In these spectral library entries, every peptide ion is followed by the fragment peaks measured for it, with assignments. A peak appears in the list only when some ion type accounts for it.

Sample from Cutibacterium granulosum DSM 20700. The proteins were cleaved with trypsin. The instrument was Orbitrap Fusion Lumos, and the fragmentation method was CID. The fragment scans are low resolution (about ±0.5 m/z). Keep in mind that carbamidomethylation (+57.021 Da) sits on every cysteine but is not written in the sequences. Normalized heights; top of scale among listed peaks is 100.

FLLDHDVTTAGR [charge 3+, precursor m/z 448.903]
232.08 (9) y_2+, 233.14 (48) a_2+, 261.17 (31) b_2+, 303.17 (17) y_3+, 404.24 (25) y_4+, 405.28 (6) y_4+ isotope, 420.97 (10) b_7++, 462.35 (8) b_8-H2O++
486.30 (9) y_9++, 505.22 (23) y_5+, 506.34 (8) y_5+ isotope, 542.99 (100) y_10++, 741.30 (5) b_6+, 840.36 (5) b_7+
Estimated confidence: 99%